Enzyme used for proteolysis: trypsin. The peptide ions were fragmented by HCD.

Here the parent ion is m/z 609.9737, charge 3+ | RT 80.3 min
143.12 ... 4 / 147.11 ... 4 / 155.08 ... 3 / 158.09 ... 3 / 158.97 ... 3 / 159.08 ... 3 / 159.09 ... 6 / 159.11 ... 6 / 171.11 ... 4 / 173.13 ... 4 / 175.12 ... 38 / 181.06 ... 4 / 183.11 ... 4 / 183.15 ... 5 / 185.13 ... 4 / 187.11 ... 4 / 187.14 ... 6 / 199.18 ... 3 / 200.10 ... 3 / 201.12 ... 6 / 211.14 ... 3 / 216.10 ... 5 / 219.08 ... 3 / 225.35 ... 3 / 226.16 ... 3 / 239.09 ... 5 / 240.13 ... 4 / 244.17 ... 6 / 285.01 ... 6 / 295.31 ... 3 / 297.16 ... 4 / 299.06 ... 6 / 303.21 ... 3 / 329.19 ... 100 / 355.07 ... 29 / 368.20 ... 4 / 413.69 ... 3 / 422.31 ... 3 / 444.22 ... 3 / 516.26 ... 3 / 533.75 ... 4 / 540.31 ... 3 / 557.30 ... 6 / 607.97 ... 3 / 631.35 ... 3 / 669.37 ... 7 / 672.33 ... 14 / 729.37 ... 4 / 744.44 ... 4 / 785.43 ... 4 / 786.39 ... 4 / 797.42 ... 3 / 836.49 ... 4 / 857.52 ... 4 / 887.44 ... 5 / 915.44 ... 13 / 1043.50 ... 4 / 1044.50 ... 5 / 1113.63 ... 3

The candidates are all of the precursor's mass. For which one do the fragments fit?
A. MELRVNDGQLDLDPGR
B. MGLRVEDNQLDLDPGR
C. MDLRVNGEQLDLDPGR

C fits best.

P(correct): 0.99
What each peak is: 155.08 (internal PG); 158.09 (y1-NH3); 175.12 (y1); 219.08 (a2); 329.19 (y3); 444.22 (y4); 516.26 (b4); 557.30 (y5); 672.33 (y6); 729.37 (b6); 785.43 (y7); 786.39 (b7); 887.44 (a8); 915.44 (b8); 1043.50 (b9); 1044.50 (b9+i)